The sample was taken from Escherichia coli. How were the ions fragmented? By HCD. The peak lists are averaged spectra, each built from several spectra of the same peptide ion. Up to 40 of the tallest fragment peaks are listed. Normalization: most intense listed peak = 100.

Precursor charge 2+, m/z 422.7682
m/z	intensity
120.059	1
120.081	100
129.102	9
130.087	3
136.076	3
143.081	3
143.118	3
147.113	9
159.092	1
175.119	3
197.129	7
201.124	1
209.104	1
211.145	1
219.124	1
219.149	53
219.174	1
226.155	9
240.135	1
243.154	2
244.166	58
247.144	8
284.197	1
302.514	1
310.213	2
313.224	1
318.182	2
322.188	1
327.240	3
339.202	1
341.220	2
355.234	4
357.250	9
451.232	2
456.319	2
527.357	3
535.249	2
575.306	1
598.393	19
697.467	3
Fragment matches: 147.11: y1 +K, 244.17: y2 +P, 357.25: y3 +L, 456.32: y4 +V, 527.36: y5 +A, 598.39: y6 +A, 697.47: y7 +V, 247.14: b2 +FV, 318.18: b3 +A, 129.10: y1-H2O, 130.09: y1-NH3, 226.16: y2-H2O, 219.15: a2, 143.08: internal AA, 211.15: internal LP, 284.20: internal AVL, 310.21: internal VLP, 341.22: internal VAAV, 355.23: internal AAVL, 120.08: imm(F)
Proposed peptide: FVAAVLPK (confidence 99%)
Mods: none
Backbone bonds with an ion: 7 of 7
Source protein: Sec translocon accessory complex subunit YajC (yajC, P0ADZ7)
Residues: 97-104
Order taken from the database: none